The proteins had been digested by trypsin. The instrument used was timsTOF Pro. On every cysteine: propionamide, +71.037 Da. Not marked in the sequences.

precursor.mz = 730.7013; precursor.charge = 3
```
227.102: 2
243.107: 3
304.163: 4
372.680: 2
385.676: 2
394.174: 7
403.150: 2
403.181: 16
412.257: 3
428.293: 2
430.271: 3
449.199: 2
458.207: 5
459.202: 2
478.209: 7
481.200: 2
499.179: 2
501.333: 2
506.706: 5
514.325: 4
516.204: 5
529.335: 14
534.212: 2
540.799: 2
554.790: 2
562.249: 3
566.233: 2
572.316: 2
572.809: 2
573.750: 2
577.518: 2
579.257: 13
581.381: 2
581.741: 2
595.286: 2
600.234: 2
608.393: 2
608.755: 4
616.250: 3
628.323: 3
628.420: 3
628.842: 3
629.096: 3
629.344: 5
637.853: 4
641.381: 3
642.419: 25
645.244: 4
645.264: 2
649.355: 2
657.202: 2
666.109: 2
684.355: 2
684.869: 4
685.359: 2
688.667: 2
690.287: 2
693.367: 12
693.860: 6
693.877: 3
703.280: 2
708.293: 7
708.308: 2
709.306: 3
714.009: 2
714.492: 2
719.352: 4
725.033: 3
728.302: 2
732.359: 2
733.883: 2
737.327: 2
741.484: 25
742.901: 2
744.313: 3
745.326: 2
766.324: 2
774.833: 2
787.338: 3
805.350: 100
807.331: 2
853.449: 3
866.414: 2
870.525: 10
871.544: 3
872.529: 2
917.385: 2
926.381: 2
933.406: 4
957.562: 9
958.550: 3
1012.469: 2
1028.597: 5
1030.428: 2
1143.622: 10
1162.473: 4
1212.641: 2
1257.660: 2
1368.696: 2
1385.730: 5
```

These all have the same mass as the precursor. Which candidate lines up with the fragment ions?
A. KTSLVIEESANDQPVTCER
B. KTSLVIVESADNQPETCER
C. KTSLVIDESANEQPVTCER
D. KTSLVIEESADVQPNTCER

Choice B (KTSLVIVESADNQPETCER).

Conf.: 99%
What each peak is:
227.102,internal PE
243.107,internal NQ
304.163,y2
394.174,y6-18(2+)
403.181,y6(2+)
412.257,b4-18
430.271,b4
458.207,y7-18(2+)
478.209,y3
529.335,b5
572.316,b11(2+)
579.257,y4
581.741,y9(2+)
608.755,y10-17(2+)
629.344,b12(2+)
642.419,b6
684.355,b13-18(2+)
690.287,y5-18
693.367,b13(2+)
708.293,y5
741.484,b7
766.324,y13-17(2+)
774.833,y13(2+)
787.338,y6-18
805.350,y6
870.525,b8
933.406,y7
957.562,b9
1028.597,b10
1030.428,y8-17
1143.622,b11
1162.473,y9
1257.660,b12
1368.696,b13-17
1385.730,b13